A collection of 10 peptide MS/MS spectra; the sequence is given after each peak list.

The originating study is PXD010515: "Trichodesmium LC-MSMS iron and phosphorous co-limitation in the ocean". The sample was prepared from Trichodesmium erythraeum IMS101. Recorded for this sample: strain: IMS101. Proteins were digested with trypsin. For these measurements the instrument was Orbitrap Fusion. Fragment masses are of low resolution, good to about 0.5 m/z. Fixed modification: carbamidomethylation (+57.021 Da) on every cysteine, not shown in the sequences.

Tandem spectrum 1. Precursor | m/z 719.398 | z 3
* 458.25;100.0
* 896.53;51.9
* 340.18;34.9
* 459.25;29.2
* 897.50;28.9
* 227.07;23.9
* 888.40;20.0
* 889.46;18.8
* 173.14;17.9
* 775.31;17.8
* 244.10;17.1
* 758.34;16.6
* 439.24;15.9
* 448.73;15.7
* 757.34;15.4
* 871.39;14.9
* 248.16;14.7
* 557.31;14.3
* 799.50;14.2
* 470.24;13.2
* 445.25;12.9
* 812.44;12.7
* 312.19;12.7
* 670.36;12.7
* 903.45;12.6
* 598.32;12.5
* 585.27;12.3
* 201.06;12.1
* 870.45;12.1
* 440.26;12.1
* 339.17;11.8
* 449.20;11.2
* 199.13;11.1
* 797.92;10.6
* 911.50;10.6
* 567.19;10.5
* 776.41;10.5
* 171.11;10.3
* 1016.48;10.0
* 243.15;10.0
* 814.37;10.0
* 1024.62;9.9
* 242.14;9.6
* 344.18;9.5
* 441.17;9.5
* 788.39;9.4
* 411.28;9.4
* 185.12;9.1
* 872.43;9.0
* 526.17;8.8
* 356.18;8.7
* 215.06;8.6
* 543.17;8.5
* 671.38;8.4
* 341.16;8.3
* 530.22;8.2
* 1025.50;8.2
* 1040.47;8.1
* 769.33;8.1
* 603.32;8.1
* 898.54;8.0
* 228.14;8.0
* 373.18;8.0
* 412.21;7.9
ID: QNLFGSQLLGAMPELVPITK [0.99]
Calculated mass: 2155.1711 Da
Organism: Trichodesmium erythraeum
What each peak is: 215.06 a2, 243.15 b2, 248.16 y2, 339.17 b3-NH3, 344.18 y3-NH3, 356.18 b3, 448.73 y8 2+, 458.25 y4, 459.25 y4 13C, 530.22 b10 2+, 543.17 b5-NH3, 557.31 y5, 670.36 y6, 757.34 b7-H2O, 758.34 b7-NH3, 775.31 b7, 776.41 b7 13C, 799.50 y7, 870.45 b8-H2O, 871.39 b8-NH3, 872.43 b8-NH3 13C, 888.40 b8, 896.53 y8, 897.50 y8 13C, 1040.47 b10-H2O

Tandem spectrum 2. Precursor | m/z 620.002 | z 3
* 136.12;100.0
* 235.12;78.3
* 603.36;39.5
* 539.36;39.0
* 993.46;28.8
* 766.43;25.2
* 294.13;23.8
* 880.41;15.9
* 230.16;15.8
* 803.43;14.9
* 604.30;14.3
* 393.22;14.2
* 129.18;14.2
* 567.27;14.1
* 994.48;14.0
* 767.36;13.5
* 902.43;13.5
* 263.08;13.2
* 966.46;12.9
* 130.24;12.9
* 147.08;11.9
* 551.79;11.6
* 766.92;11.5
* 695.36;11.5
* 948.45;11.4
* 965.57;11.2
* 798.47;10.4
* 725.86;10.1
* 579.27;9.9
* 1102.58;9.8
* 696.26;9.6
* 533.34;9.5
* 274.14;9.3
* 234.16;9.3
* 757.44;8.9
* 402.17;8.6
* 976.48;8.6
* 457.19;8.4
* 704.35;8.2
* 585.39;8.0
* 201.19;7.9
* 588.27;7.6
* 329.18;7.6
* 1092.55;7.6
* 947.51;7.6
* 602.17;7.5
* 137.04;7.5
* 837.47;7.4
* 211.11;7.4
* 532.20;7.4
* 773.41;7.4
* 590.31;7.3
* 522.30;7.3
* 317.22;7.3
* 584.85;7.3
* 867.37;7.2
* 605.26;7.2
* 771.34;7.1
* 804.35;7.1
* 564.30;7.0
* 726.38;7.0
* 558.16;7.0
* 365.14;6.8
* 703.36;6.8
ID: YVTTNLHQAGGIPLVM[Oxidation]K [0.90]
Calculated mass: 1856.9819 Da
Organism: Trichodesmium erythraeum
What each peak is: 129.18 y1-H2O, 136.12 immonium Y, 147.08 y1, 235.12 a2, 263.08 b2, 294.13 y2, 393.22 y3, 579.27 b5, 585.39 y5-H2O, 603.36 y5, 604.30 y5 13C, 773.41 y7, 798.47 y15 2+

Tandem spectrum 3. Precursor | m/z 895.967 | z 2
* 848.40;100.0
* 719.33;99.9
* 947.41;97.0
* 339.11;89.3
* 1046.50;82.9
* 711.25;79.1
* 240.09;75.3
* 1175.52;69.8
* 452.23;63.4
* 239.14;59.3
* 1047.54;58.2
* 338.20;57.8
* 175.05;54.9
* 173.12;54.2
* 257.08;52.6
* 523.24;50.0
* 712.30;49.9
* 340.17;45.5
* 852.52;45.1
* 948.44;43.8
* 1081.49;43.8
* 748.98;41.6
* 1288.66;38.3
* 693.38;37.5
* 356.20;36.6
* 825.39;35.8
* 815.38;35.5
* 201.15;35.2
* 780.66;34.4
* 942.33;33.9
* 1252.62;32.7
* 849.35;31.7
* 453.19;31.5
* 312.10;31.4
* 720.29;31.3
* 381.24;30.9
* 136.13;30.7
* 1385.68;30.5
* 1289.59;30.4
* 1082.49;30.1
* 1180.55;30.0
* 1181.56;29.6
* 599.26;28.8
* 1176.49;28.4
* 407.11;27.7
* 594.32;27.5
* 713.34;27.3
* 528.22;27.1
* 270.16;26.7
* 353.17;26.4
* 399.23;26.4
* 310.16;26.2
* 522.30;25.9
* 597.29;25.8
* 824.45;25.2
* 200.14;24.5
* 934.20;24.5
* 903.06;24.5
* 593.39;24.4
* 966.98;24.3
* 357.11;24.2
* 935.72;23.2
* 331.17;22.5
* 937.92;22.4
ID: QQVLAAVEQLSQDYAK [0.90]
Calculated mass: 1789.9210 Da
Organism: Trichodesmium erythraeum
What each peak is: 136.13 immonium Y, 200.14 y2-H2O, 239.14 b2-H2O, 240.09 b2-NH3, 257.08 b2, 338.20 b3-H2O, 339.11 b3-NH3, 356.20 b3, 381.24 y3, 452.23 b4-NH3, 522.30 b5-H2O, 523.24 b5-NH3, 593.39 b6-H2O, 594.32 b6-NH3, 711.25 y6, 824.45 y7, 1081.49 y9, 1082.49 y9 13C, 1180.55 y10

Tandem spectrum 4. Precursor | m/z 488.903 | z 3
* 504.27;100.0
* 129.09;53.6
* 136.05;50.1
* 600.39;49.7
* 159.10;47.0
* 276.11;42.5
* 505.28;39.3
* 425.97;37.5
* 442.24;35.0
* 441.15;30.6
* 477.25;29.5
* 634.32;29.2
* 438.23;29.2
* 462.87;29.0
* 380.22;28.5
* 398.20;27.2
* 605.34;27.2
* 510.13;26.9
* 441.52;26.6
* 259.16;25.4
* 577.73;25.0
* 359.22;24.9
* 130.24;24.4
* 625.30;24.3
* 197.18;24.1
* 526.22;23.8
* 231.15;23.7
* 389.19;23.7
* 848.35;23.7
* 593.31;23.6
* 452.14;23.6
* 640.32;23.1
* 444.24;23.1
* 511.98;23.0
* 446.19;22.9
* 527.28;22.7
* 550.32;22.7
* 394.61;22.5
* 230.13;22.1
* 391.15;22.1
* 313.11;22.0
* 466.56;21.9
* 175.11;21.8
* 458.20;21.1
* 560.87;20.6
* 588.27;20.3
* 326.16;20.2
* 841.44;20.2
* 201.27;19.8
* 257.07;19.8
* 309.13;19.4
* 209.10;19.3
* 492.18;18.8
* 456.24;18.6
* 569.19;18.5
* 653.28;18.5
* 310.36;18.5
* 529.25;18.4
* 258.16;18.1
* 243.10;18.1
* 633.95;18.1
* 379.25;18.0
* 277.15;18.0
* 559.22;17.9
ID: EFIQSLDNEQNK [0.90]
Calculated mass: 1463.6892 Da
Organism: Trichodesmium erythraeum
What each peak is: 129.09 y1-H2O, 243.10 y2-H2O, 389.19 y3, 588.27 b5-NH3, 605.34 b5

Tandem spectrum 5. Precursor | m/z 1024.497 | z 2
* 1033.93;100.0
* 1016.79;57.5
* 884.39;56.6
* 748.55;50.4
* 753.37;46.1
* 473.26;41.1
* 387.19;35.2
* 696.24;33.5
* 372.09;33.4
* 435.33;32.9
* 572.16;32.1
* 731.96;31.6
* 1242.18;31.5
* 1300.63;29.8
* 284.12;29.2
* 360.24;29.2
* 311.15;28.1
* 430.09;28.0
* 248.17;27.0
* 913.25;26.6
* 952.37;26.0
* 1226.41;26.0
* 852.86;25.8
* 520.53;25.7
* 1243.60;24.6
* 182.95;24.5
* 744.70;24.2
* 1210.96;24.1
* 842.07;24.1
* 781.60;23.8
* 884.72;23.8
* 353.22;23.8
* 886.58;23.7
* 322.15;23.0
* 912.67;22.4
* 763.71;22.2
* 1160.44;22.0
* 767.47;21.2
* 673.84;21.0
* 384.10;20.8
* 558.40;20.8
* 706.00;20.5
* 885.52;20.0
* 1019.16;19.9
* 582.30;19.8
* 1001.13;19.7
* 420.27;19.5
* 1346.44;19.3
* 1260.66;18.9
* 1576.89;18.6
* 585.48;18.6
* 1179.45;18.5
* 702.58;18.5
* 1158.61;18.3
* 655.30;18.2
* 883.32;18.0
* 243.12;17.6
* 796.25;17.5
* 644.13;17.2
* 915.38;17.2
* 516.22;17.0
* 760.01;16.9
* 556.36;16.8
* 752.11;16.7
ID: LKETLYGDEDPSQVYYK [0.90]
Calculated mass: 2046.9786 Da
Organism: Trichodesmium erythraeum
What each peak is: 353.22 b3-H2O, 473.26 y3, 572.16 y4, 585.48 b5, 748.55 b6, 884.39 y7, 1243.60 y10, 1300.63 y11, 1576.89 y13

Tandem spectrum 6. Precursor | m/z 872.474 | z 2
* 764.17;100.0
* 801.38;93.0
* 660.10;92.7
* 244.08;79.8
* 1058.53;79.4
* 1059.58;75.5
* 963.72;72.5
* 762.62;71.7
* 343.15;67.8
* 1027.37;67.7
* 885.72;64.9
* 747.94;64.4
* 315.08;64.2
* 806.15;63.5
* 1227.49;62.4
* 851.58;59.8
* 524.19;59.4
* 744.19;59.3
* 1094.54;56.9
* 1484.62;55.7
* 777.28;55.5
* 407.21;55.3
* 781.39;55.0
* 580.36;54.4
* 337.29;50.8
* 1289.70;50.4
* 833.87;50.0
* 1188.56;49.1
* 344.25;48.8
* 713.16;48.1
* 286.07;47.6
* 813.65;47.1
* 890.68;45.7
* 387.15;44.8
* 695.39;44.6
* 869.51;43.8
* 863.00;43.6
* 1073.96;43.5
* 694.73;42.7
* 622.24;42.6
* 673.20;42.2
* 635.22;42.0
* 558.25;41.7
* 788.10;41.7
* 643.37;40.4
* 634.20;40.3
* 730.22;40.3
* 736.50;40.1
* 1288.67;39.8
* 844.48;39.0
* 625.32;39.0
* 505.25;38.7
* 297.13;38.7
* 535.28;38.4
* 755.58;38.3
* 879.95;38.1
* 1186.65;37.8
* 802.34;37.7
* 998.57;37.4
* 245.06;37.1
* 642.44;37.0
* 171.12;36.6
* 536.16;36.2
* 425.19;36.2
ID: GADVLTGVRPDQQFIK [0.99]
Calculated mass: 1742.9315 Da
Organism: Trichodesmium erythraeum
What each peak is: 244.08 b3, 343.15 b4, 407.21 y3, 535.28 y4, 869.51 b9, 1288.67 y11, 1484.62 b14

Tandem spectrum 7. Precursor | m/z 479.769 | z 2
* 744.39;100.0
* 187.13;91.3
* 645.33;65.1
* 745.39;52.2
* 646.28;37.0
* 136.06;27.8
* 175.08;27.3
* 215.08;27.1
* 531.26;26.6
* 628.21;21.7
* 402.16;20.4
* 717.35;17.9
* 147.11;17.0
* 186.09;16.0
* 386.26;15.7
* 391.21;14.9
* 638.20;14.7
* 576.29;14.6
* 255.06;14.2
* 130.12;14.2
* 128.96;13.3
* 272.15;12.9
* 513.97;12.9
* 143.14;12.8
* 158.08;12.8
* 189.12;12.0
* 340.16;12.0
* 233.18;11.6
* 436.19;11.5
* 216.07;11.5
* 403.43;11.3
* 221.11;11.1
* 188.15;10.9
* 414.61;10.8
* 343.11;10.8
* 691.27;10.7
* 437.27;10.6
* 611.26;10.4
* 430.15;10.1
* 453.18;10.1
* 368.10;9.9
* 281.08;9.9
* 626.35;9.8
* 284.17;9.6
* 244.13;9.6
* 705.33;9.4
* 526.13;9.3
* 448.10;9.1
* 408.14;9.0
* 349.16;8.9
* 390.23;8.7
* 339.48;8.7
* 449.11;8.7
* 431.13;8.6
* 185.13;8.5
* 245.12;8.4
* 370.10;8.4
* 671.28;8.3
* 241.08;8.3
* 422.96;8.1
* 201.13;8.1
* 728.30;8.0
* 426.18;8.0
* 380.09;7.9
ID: TLVNELNR [0.99]
Calculated mass: 957.5243 Da
Organism: Trichodesmium erythraeum
What each peak is: 158.08 y1-NH3, 175.08 y1, 187.13 a2, 215.08 b2, 272.15 y2-NH3, 402.16 y3, 531.26 y4, 645.33 y5, 744.39 y6, 745.39 y6 13C

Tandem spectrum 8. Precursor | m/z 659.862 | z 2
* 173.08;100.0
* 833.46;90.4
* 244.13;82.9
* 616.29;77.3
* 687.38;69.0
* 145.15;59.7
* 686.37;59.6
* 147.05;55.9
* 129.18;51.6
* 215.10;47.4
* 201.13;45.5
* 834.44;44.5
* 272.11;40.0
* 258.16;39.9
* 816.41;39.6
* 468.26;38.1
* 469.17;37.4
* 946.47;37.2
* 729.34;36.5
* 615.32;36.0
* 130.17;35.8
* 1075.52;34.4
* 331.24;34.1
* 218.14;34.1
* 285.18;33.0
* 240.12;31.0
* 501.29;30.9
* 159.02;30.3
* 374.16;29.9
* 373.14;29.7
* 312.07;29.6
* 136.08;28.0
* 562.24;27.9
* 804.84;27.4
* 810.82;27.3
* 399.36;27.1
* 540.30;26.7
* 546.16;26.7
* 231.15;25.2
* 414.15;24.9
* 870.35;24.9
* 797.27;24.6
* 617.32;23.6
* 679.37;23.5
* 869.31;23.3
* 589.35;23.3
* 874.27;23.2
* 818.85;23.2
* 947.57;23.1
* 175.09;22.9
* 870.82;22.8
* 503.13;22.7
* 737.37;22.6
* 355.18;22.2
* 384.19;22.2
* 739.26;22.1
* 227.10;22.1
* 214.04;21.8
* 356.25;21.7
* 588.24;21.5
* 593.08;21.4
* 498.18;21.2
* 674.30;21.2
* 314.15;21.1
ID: TAAELFAFHLAK [0.99]
Calculated mass: 1317.7081 Da
Organism: Trichodesmium erythraeum
What each peak is: 145.15 a2, 147.05 y1, 173.08 b2, 218.14 y2, 227.10 b3-NH3, 244.13 b3, 314.15 y3-NH3, 331.24 y3, 355.18 b4-H2O, 373.14 b4, 468.26 y4, 615.32 y5, 686.37 y6, 833.46 y7, 834.44 y7 13C, 946.47 y8, 947.57 y8 13C, 1075.52 y9

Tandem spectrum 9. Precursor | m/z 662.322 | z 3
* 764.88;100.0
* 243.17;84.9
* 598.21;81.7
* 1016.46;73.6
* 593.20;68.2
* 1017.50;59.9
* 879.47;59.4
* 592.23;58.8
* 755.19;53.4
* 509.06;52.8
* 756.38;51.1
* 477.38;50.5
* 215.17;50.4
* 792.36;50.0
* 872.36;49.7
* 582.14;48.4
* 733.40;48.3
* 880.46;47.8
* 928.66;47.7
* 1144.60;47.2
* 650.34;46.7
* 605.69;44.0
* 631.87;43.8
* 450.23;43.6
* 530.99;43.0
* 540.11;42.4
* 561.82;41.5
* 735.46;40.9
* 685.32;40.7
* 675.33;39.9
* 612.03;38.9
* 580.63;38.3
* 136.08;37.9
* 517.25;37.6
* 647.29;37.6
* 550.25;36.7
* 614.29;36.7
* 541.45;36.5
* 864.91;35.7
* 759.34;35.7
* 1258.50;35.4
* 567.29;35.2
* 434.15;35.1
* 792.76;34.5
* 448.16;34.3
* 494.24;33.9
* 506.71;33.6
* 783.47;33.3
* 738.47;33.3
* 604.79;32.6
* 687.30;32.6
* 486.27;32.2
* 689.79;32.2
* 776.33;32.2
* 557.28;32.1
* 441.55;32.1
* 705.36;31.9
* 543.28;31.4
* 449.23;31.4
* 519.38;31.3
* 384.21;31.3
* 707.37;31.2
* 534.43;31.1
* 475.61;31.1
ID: LEEINQNQHSSLATMNR [0.99]
Calculated mass: 1983.9432 Da
Organism: Trichodesmium erythraeum
What each peak is: 215.17 a2, 243.17 b2, 509.06 y9 2+, 592.23 y5, 705.36 y6, 783.47 b14 2+, 792.36 y7, 879.47 y8, 1016.46 y9, 1017.50 y9 13C, 1144.60 y10, 1258.50 y11

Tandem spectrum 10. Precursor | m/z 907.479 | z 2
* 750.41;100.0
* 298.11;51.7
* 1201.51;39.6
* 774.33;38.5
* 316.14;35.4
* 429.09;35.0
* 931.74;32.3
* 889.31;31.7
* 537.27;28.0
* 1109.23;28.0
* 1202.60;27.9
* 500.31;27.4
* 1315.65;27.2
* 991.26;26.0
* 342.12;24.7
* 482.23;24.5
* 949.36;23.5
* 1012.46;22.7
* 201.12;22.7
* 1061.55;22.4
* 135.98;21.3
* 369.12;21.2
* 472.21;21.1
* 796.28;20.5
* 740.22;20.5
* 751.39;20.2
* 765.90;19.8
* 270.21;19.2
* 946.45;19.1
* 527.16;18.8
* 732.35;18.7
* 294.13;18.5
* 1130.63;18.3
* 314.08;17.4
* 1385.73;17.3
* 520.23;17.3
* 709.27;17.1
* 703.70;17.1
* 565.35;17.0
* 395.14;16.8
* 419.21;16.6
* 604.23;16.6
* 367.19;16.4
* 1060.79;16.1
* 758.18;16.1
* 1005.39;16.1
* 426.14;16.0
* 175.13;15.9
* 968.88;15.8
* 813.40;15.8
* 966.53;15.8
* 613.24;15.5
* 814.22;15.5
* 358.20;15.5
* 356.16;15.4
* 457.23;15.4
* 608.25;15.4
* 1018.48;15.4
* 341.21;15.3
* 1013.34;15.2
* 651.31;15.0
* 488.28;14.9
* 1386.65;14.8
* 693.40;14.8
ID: DTVLALGGSLHPMEVFK [0.90]
Calculated mass: 1812.9444 Da
Organism: Trichodesmium erythraeum
What each peak is: 294.13 y2, 298.11 b3-H2O, 316.14 b3, 429.09 b4, 472.21 a5, 482.23 b5-H2O, 500.31 b5, 613.24 b6, 693.40 y13 2+, 709.27 b8-H2O, 732.35 y6-H2O, 750.41 y6, 751.39 y6 13C, 796.28 b9-H2O, 1201.51 y11, 1202.60 y11 13C, 1385.73 y13, 1386.65 y13 13C